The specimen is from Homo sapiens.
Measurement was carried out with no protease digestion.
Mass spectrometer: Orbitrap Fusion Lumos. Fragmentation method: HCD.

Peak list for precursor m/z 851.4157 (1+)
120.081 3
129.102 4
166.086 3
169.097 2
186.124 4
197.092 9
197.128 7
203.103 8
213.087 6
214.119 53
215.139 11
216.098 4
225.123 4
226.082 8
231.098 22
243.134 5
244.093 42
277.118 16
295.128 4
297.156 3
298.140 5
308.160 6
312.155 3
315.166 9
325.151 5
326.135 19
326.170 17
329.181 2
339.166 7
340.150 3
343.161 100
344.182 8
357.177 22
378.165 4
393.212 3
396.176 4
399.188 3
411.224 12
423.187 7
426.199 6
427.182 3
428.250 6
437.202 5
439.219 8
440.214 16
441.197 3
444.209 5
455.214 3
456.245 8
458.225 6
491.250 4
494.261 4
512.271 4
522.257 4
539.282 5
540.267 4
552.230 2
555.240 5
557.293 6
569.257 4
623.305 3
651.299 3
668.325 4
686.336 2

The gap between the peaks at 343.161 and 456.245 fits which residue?
The spacing comes out at 113.084. That corresponds to leucine or isoleucine (L/I), residue mass 113.084.

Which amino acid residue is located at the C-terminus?
That is phenylalanine (F).

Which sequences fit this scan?
VNELTEF, probability 90%

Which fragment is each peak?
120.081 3 immonium F
129.102 4 n/a
166.086 3 y1
169.097 2 n/a
186.124 4 a2
197.092 9 n/a
197.128 7 n/a
203.103 8 n/a
213.087 6 n/a
214.119 53 b2
215.139 11 n/a
216.098 4 n/a
225.123 4 n/a
226.082 8 n/a
231.098 22 n/a
243.134 5 n/a
244.093 42 n/a
277.118 16 y2-H2O
295.128 4 y2
297.156 3 n/a
298.140 5 n/a
308.160 6 n/a
312.155 3 n/a
315.166 9 a3
325.151 5 n/a
326.135 19 n/a
326.170 17 int(ELT-H2O)
329.181 2 n/a
339.166 7 int(NEL-H2O)
340.150 3 n/a
343.161 100 b3
344.182 8 int(ELT)
357.177 22 int(NEL)
378.165 4 y3-H2O
393.212 3 n/a
396.176 4 y3
399.188 3 n/a
411.224 12 n/a
423.187 7 n/a
426.199 6 n/a
427.182 3 n/a
428.250 6 a4
437.202 5 n/a
439.219 8 b4-NH3
440.214 16 n/a
441.197 3 n/a
444.209 5 n/a
455.214 3 n/a
456.245 8 b4
458.225 6 int(NELT)
491.250 4 y4-H2O
494.261 4 n/a
512.271 4 n/a
522.257 4 n/a
539.282 5 b5-H2O
540.267 4 b5-NH3
552.230 2 n/a
555.240 5 n/a
557.293 6 b5
569.257 4 n/a
623.305 3 n/a
651.299 3 n/a
668.325 4 b6-H2O
686.336 2 b6

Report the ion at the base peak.
m/z 343.161 is identified as b3, representing the first 3 residues (VNE), charge 1+.

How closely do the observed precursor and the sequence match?
By calculation the m/z is 851.4145, which means an error of +1.4 ppm.

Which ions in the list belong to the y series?
y1, y2 and y3.